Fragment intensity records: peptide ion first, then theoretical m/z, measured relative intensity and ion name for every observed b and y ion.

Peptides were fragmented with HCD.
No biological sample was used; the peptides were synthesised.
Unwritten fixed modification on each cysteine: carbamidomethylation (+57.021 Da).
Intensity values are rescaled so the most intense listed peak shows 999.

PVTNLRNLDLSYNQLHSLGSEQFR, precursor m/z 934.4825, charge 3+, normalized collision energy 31
175.119	122	y1
197.128	109	b2
298.176	43	b3
322.187	37	y2
412.219	23	b4
450.246	95	y3
512.283	145	b9++
530.762	324	y9++
568.825	58	b10++
587.304	25	y10++
612.341	99	b11++
666.321	91	y5
681.404	29	b6
693.872	41	b12++
708.355	60	y12++
723.342	409	y6
750.894	118	b13++
789.887	61	y13++
814.923	168	b14++
836.426	337	y7
871.465	52	b15++
889.945	67	y15++
908.531	53	b8
923.458	999	y8
939.995	93	b16++
983.511	63	b17++
1023.558	353	b9
1040.053	32	b18++
1060.517	732	y9
1136.642	142	b10
1173.601	196	y10
1176.601	35	b21++
1223.674	117	b11
1240.630	40	b22++
1301.660	39	y11
1303.160	37	y22++
1386.738	96	b12
1415.703	53	y12
1500.781	98	b13
1578.766	26	y13
1628.839	55	b14
1741.923	104	b15

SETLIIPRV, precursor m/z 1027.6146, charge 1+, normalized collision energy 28
318.130	141	b3
371.240	450	y3
431.214	407	b4
484.324	102	y4
544.298	626	b5
657.382	218	b6
710.492	87	y6
811.540	999	y7
910.536	219	b8

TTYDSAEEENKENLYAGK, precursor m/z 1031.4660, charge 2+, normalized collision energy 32
147.113	184	y1
203.103	486	b2
204.134	920	y2
275.171	999	y3
438.235	741	y4
481.193	201	b4
551.319	191	y5
568.225	102	b5
583.296	30	y10++
639.262	82	b6
647.817	46	y11++
665.362	248	y6
712.339	67	y12++
756.310	85	b13++
768.305	69	b7
791.373	287	y14++
794.404	259	y7
812.852	46	b14++
848.887	135	y15++
897.347	55	b8
922.499	143	y8
930.418	349	y16++
980.942	69	y17++
1026.390	42	b9
1036.542	291	y9
1165.585	305	y10
1294.627	349	y11
1397.570	67	b12
1423.670	332	y12
1494.707	177	y13
1511.613	57	b13
1581.739	154	y14
1624.697	68	b14
1696.766	104	y15